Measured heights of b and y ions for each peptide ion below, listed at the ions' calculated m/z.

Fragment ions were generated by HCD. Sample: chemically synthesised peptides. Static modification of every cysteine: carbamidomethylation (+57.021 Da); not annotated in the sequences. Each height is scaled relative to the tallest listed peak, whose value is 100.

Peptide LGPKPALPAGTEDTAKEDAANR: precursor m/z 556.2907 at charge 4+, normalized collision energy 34
picco 677.4344: 100 (b7)
picco 564.3504: 78 (b6)
picco 689.3157: 65 (y13++)
picco 724.8342: 62 (y14++)
picco 515.9095: 45 (y15+++)
picco 773.3606: 39 (y15++)
picco 675.3057: 38 (y6)
picco 431.2361: 31 (y4)
picco 546.2631: 29 (y5)
picco 175.1190: 26 (y1)
picco 803.4006: 22 (y7)
picco 610.2811: 18 (y11++)
picco 874.4377: 16 (y8)
picco 545.7598: 16 (y10++)
picco 488.2463: 14 (y9++)
picco 660.8049: 12 (y12++)
picco 402.2039: 11 (y7++)
picco 975.4854: 10 (y9)
picco 171.1128: 8 (b2)
picco 1090.5123: 8 (y10)
picco 360.1990: 7 (y3)
picco 396.2605: 5 (b4)
picco 437.7225: 5 (y8++)
picco 289.1619: 5 (y2)
picco 1219.5549: 4 (y11)
picco 387.7473: 4 (b8++)
picco 282.6788: 2 (b6++)
picco 423.2658: 2 (b9++)
picco 624.3351: 1 (b13++)
picco 268.1656: 1 (b3)

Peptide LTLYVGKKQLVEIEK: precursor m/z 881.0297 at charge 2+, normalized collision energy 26
picco 1171.7045: 100 (y10)
picco 807.9769: 70 (b14++)
picco 773.9638: 67 (y13++)
picco 717.4218: 63 (y12++)
picco 389.2395: 45 (y3)
picco 518.2820: 45 (y4)
picco 986.5881: 44 (y8)
picco 491.2864: 40 (b4)
picco 1270.7729: 37 (y11)
picco 276.1554: 33 (y2)
picco 215.1390: 32 (b2)
picco 824.4876: 31 (y14++)
picco 1243.7772: 28 (b11)
picco 858.4931: 25 (y7)
picco 1144.7089: 23 (b10)
picco 328.2231: 22 (b3)
picco 147.1128: 22 (y1)
picco 686.9136: 21 (b12++)
picco 590.3548: 20 (b5)
picco 635.8901: 19 (y11++)

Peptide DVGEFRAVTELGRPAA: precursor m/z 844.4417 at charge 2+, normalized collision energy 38
picco 786.9283: 100 (y15++)
picco 258.1448: 53 (y3)
picco 644.3621: 52 (y12++)
picco 715.8730: 40 (b13++)
picco 984.5472: 33 (y10)
picco 814.4418: 32 (y8)
picco 584.3515: 26 (y6)
picco 1104.5320: 24 (b10)
picco 215.1026: 23 (b2)
picco 913.5101: 23 (y9)
picco 272.1241: 18 (b3)
picco 471.2674: 11 (y5)
picco 401.1667: 10 (b4)
picco 704.3362: 10 (b6)
picco 713.3940: 9 (y7)
picco 1274.6376: 9 (b12)
picco 874.4418: 7 (b8)
picco 1217.6161: 5 (b11)
picco 737.3940: 5 (y14++)
picco 799.9179: 5 (b15++)
picco 414.2459: 4 (y4)
picco 570.8278: 4 (y11++)
picco 975.4894: 4 (b9)
picco 775.3734: 3 (b7)
picco 161.0921: 3 (y2)
picco 764.3994: 2 (b14++)
picco 708.8834: 2 (y13++)
picco 548.2351: 2 (b5)
picco 457.2587: 2 (y9++)
picco 552.7697: 1 (b10++)
picco 488.2484: 1 (b9++)

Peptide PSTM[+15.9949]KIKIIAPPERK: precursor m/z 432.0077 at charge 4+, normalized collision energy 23
picco 432.2565: 100 (y3)
picco 550.3308: 13 (b10++)
picco 529.3093: 12 (y4)
picco 313.6847: 11 (y5++)
picco 399.5739: 4 (b11+++)
picco 543.3237: 4 (y14+++)
picco 626.3621: 3 (y5)
picco 367.2230: 1 (b10+++)
picco 514.3130: 1 (y13+++)
picco 514.8123: 1 (b9++)
picco 458.2702: 1 (b8++)
picco 526.3348: 1 (y9++)
picco 152.1106: 1 (y2++)
picco 462.2873: 1 (y8++)
picco 185.0921: 1 (b2)
picco 401.7282: 1 (b7++)
picco 349.2032: 1 (y6++)
picco 697.3992: 1 (y6)
picco 337.6807: 1 (b6++)
picco 405.7452: 1 (y7++)
picco 711.9049: 1 (b13++)
picco 265.1583: 1 (y4++)
picco 388.9203: 1 (y10+++)
picco 561.2701: 1 (b5)
picco 303.2139: 1 (y2)
picco 351.2256: 1 (y9+++)
picco 147.1128: 1 (y1)
picco 674.3542: 1 (b6)
picco 526.9727: 1 (b14+++)
picco 433.1751: 1 (b4)
picco 343.5439: 1 (b9+++)
picco 281.1387: 1 (b5++)
picco 598.8572: 1 (b11++)
picco 480.6304: 1 (y12+++)
picco 582.8768: 1 (y10++)
picco 810.4832: 1 (y7)
picco 286.1397: 1 (b3)
picco 308.5273: 1 (y8+++)
picco 923.5673: 1 (y8)

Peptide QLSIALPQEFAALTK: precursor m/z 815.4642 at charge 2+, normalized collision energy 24
picco 1004.5411: 100 (y9)
picco 1188.6624: 28 (y11)
picco 1388.7784: 22 (y13)
picco 1117.6252: 21 (y10)
picco 242.1499: 15 (b2)
picco 513.3031: 11 (b5)
picco 626.3872: 9 (b6)
picco 329.1819: 7 (b3)
picco 1301.7463: 7 (y12)
picco 502.7742: 5 (y9++)
picco 442.2660: 3 (b4)
picco 248.1605: 3 (y2)
picco 559.3162: 3 (y10++)
picco 361.2445: 3 (y3)
picco 432.2816: 2 (y4)
picco 779.4298: 2 (y7)
picco 147.1128: 2 (y1)
picco 907.4883: 1 (y8)
picco 503.3188: 1 (y5)
picco 650.3872: 1 (y6)
picco 651.3768: 1 (y12++)
picco 1127.6095: 1 (b10)
picco 1269.6837: 1 (b12)
picco 694.8928: 1 (y13++)
picco 1501.8624: 1 (y14)

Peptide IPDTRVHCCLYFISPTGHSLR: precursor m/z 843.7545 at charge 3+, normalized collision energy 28
picco 854.4479: 100 (y8)
picco 767.4158: 67 (y7)
picco 781.8658: 58 (b12++)
picco 708.3315: 57 (b11++)
picco 570.2579: 54 (b9++)
picco 967.5320: 52 (y9)
picco 626.7999: 45 (b10++)
picco 1114.6003: 42 (y10)
picco 838.4078: 36 (b13++)
picco 1277.6637: 22 (y11)
picco 427.7276: 20 (y8++)
picco 819.4471: 17 (b7)
picco 384.2116: 14 (y7++)
picco 881.9238: 13 (b14++)
picco 175.1190: 12 (y1)
picco 1160.0597: 6 (y19++)

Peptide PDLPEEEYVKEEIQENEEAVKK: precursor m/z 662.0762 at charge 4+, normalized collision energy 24
picco 774.0446: 100 (y19+++)
picco 213.0870: 49 (b2)
picco 326.1711: 36 (b3)
picco 811.7393: 27 (y20+++)
picco 729.8354: 21 (b12++)
picco 850.4067: 18 (b14++)
picco 850.0815: 12 (y21+++)
picco 787.4070: 12 (y13++)
picco 817.4414: 10 (y7)
picco 574.3559: 10 (y5)
picco 786.3774: 9 (b13++)
picco 946.4840: 9 (y8)
picco 810.3516: 9 (b7)
picco 655.6652: 8 (y16+++)
picco 681.3090: 8 (b6)
picco 409.2243: 8 (y7++)
picco 703.3985: 8 (y6)
picco 612.6510: 7 (y15+++)
picco 147.1128: 7 (y1)
picco 552.2664: 5 (b5)
picco 445.3133: 5 (y4)
picco 275.2078: 5 (y2)
picco 836.9412: 5 (y14++)
picco 973.4149: 5 (b8)
picco 473.7456: 5 (y8++)
picco 1072.4833: 5 (b9)
picco 537.7749: 4 (y9++)
picco 658.8383: 4 (y11++)
picco 723.3596: 4 (y12++)
picco 918.4729: 4 (y15++)
picco 594.3170: 3 (y10++)
picco 558.2966: 3 (y14+++)
picco 665.3141: 3 (b11++)
picco 741.6936: 3 (y18+++)
picco 914.9280: 3 (b15++)
picco 1160.5632: 2 (y19++)
picco 1074.5426: 2 (y9)
picco 698.6794: 2 (y17+++)
picco 374.2762: 2 (y3)
picco 352.2029: 2 (y6++)
picco 1047.5155: 2 (y17++)
picco 525.2738: 2 (y13+++)
picco 423.2238: 2 (b4)
picco 287.6816: 2 (y5++)
picco 982.9942: 2 (y16++)
picco 223.1603: 1 (y4++)
picco 1112.0367: 1 (y18++)
picco 235.1377: 1 (y6+++)

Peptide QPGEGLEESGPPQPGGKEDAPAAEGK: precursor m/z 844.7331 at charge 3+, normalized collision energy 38
picco 572.3038: 100 (y6)
picco 204.1343: 87 (y2)
picco 1226.6012: 56 (y13)
picco 643.3409: 52 (y7)
picco 404.2140: 38 (y4)
picco 333.1768: 35 (y3)
picco 226.1186: 31 (b2)
picco 613.8042: 26 (y13++)
picco 147.1128: 20 (y1)
picco 774.8863: 20 (y16++)
picco 823.3945: 18 (b17++)
picco 758.3679: 16 (y8)
picco 887.4105: 13 (y9)
picco 475.2511: 10 (y5)
picco 1129.5483: 10 (y12)
picco 444.2089: 10 (y9++)
picco 1451.7125: 9 (y15)
picco 984.4269: 8 (b10)
picco 726.3599: 8 (y15++)
picco 1072.5270: 6 (y11)
picco 582.2882: 5 (b6)
picco 711.3308: 5 (b7)
picco 283.1401: 4 (b3)
picco 1015.5055: 4 (y10)
picco 1081.4796: 4 (b11)
picco 803.3970: 4 (y17++)
picco 508.2564: 4 (y10++)
picco 846.9130: 3 (y18++)
picco 1178.5323: 3 (b12)
picco 840.3734: 2 (b8)
picco 911.4343: 2 (y19++)
picco 536.7671: 2 (y11++)
picco 1548.7653: 2 (y16)
picco 927.4054: 2 (b9)

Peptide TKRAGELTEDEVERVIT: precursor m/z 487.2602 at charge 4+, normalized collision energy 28
picco 538.9409: 100 (b14+++)
picco 551.2804: 72 (b10++)
picco 617.3617: 61 (y5)
picco 615.8017: 61 (b11++)
picco 571.9637: 51 (b15+++)
picco 120.0655: 41 (y1)
picco 857.4420: 30 (b15++)
picco 493.7669: 22 (b9++)
picco 807.9077: 20 (b14++)
picco 716.4301: 18 (y6)
picco 429.2456: 18 (b8++)
picco 378.7218: 11 (b7++)
picco 488.3191: 7 (y4)
picco 756.4363: 6 (b7)
picco 665.3359: 5 (b12++)
picco 643.3522: 5 (b6)
picco 358.7187: 5 (y6++)
picco 233.1496: 4 (y2)
picco 572.9636: 3 (y15+++)
picco 986.5266: 2 (b9)
picco 322.1797: 2 (b6++)
picco 858.9418: 2 (y15++)
picco 1101.5535: 2 (b10)
picco 609.6584: 2 (b16+++)
picco 845.4727: 1 (y7)
picco 960.4996: 1 (y8)
picco 729.8572: 1 (b13++)
picco 410.8702: 1 (b11+++)
picco 386.2510: 1 (b3)

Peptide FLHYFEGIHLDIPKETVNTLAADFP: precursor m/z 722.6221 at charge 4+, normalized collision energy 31
picco 116.0706: 100 (y1)
picco 398.2187: 18 (b3)
picco 263.1390: 17 (y2)
picco 686.8379: 16 (b11++)
picco 743.3799: 15 (b12++)
picco 572.7823: 10 (b9++)
picco 876.4429: 9 (y23+++)
picco 1007.4985: 7 (b8)
picco 752.3880: 7 (b19+++)
picco 875.7831: 6 (b23+++)
picco 790.0827: 5 (b20+++)
picco 776.4021: 5 (y21+++)
picco 561.2820: 5 (b4)
picco 1485.7526: 5 (b12)
picco 920.4750: 4 (b15++)
picco 813.7618: 4 (b21+++)
picco 1128.0784: 4 (b19++)
picco 629.3244: 3 (b10++)
picco 837.3930: 3 (b6)
picco 727.3793: 3 (y20+++)
picco 708.3504: 2 (b5)
picco 894.4145: 2 (b7)
picco 261.1598: 2 (b2)
picco 1314.1606: 2 (y23++)
picco 1184.6205: 2 (b20++)
picco 718.7054: 2 (b18+++)
picco 791.9062: 2 (b13++)
picco 1372.6685: 2 (b11)
picco 1313.1710: 1 (b23++)
picco 1090.5653: 1 (y20++)
picco 1077.5546: 1 (b18++)
picco 970.9989: 1 (b16++)
picco 1144.5575: 1 (b9)
picco 680.6912: 1 (b17+++)
picco 665.3580: 1 (y18+++)
picco 684.3651: 1 (y19+++)
picco 734.3719: 1 (y7)

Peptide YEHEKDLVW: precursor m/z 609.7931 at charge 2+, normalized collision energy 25
picco 1014.4891: 100 (b8)
picco 507.7482: 86 (b8++)
picco 205.0972: 81 (y1)
picco 463.7402: 61 (y7++)
picco 915.4207: 32 (b7)
picco 304.1656: 16 (y2)
picco 458.2140: 15 (b7++)
picco 926.4730: 15 (y7)
picco 430.1721: 10 (b3)
picco 293.1132: 9 (b2)
picco 559.2147: 8 (b4)
picco 789.4141: 8 (y6)
picco 802.3366: 6 (b6)
picco 528.2615: 5 (y8++)
picco 687.3097: 5 (b5)
picco 660.3715: 4 (y5)
picco 395.2107: 1 (y6++)
picco 1055.5156: 1 (y8)
picco 401.6719: 1 (b6++)